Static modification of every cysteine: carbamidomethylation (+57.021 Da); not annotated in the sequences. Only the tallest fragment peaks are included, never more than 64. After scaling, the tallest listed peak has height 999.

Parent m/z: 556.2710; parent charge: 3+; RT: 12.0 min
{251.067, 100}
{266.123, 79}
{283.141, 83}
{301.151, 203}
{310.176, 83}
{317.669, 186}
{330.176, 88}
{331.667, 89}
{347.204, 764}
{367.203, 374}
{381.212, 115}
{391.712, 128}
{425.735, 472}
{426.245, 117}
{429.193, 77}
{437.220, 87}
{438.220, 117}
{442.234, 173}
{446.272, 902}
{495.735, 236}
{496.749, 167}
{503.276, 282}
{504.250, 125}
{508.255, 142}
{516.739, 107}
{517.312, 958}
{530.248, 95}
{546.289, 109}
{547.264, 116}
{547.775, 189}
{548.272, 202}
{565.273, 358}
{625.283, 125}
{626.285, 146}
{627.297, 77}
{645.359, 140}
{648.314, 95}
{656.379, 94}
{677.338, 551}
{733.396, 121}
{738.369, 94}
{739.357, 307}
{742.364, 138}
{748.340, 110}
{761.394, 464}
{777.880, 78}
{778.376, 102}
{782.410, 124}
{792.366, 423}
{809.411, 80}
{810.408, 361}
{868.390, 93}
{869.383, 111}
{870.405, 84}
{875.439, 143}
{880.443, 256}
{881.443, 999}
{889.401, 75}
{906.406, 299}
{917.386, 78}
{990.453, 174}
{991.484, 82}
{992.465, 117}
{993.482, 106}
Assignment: LEGHAGPVNDCAVTAR
P(correct): 99%
Alternative assignments: none found
Modifications: only the fixed ones; Formula: C68H111N23O24S; Calculated monoisotopic mass: 1665.7893 Da; Precursor error: +1.1 ppm; Intensity explained: 46%; Bond coverage: 10 of 15; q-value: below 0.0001; From protein: WD domain, G-beta repeat protein (MXAN_4130, Q1D4W8); Position in protein: 904-919; Species: Myxococcus xanthus; Precursor neutral mass: 1665.791 Da; Order not shown by the fragments: L1-H4, T14-R16
Marked peaks:
y3+	347.204
y4+	446.272
y5+	517.312
y6+	677.338
y7+	792.366
y8+	906.406
b4+	437.220
b5+	508.255
b6+	565.273
b6++	283.141
b7++	331.667
b8+	761.394
b9+	875.439
b9++	438.220
b10+	990.453
b10++	495.735
y3-NH3+	330.176
b6-H2O+	547.264
a8+	733.396
int. GHA	266.123
Probably mixed in: TQAAIDEAYK/2 at m/z 555.28, with b3+ 301.151, y2+ 310.176, y3+ 381.212, y5+ 625.283, y6+ 738.369, y8+ 880.443

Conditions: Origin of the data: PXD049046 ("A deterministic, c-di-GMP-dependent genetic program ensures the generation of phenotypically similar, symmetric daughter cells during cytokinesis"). Taxonomy: Myxococcus xanthus. Digestion protease: trypsin. Spectra were recorded on Orbitrap Exploris 480 using HCD fragmentation.